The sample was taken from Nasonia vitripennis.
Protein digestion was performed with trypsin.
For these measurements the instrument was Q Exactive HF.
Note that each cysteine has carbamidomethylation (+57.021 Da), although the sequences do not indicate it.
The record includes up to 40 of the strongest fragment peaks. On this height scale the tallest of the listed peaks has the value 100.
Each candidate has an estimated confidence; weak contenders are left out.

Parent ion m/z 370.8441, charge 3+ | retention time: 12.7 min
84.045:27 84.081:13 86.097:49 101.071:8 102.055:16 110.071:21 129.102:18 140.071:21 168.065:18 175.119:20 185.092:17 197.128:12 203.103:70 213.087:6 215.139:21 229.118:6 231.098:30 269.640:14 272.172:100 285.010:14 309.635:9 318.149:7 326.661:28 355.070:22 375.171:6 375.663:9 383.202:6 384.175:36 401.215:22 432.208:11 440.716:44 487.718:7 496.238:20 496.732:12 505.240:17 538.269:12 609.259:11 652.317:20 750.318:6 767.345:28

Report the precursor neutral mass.
The value is 1109.510 Da, the product of (m/z − 1.00728) and 3.

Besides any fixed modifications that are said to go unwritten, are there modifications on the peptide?
No modifications to list.

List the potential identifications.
{"TEIDNHEPR": "99%"}

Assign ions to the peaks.
84.045 → immonium E-18
86.097 → immonium L/I
102.055 → immonium E
110.071 → immonium H
175.119 → y1
203.103 → a2
213.087 → b2-18
229.118 → ID internal
231.098 → b2
269.640 → y4^2
272.172 → y2
318.149 → y5-17^2
326.661 → y5^2
375.171 → y6-18^2
375.663 → y6-17^2
383.202 → y3-18
384.175 → y6^2
401.215 → y3
432.208 → y7-17^2
440.716 → y7^2
496.238 → y8-18^2
505.240 → y8^2
538.269 → y4
652.317 → y5
750.318 → y6-17
767.345 → y6

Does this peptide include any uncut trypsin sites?
Missed cleavages: none.